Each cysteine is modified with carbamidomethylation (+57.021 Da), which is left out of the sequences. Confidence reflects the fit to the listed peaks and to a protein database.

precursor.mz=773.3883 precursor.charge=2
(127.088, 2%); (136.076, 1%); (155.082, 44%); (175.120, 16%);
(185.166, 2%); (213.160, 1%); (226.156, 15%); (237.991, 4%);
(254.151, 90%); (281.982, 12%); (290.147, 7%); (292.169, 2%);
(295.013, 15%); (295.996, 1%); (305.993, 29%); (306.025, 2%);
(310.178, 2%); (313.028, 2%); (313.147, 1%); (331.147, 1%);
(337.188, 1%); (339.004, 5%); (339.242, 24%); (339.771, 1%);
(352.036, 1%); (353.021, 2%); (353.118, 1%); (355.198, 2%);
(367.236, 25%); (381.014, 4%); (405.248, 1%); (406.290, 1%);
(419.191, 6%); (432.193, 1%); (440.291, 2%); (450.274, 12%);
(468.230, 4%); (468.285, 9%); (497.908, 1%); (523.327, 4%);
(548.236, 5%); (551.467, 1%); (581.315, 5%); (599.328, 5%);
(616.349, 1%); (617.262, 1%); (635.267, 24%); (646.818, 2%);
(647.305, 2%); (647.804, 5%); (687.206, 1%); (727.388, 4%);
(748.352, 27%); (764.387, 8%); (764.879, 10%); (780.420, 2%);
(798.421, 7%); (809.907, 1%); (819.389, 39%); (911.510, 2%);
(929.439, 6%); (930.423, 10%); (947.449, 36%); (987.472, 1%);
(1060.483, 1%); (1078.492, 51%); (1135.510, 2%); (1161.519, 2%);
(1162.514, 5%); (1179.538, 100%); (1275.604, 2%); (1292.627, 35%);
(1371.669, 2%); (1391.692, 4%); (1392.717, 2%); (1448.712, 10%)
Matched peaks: 175.120 = y1, 290.147 = y2, 419.191 = y3, 548.236 = y4, 635.267 = y5, 748.352 = y6, 819.389 = y7, 947.449 = y8, 1078.492 = y9, 1179.538 = y10, 1292.627 = y11, 646.818 = y11 2+, 1391.692 = y12, 1448.712 = y13, 155.082 = b2, 254.151 = b3, 367.236 = b4, 468.285 = b5, 599.328 = b6, 727.388 = b7, 798.421 = b8, 911.510 = b9, 617.262 = y5-H2O, 929.439 = y8-H2O, 930.423 = y8-NH3, 1060.483 = y9-H2O, 1161.519 = y10-H2O, 1162.514 = y10-NH3, 1275.604 = y11-NH3, 450.274 = b5-H2O, 581.315 = b6-H2O, 780.420 = b8-H2O, 127.088 = a2, 226.156 = a3, 339.242 = a4, 440.291 = a5, 764.387 = p-H2O 2+, 764.879 = p-NH3 2+, 185.166 = int. VI-CO, 213.160 = int. VI, 331.147 = int. MQA, 432.193 = int. TMQA
Candidate: PGVITMQALSEEDR
Estimated probability: 99%
Competing matches: none found
Modifications: none | Chemical formula: C64H108N18O24S | Calculated mass: 1544.7505 Da | Precursor error: +7.5 ppm | Cleavages seen: 13 of 13 | Source protein: Rho GTPase-activating protein 26 (ARHGAP26, Q9UNA1) | Residues: 344-357 | Organism: Homo sapiens | Observed mass: 1544.762 Da | Residues the ladder does not order: none

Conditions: In terms of species, the sample is from Homo sapiens. Peptides were produced with trypsin as the protease. Fragmentation | HCD.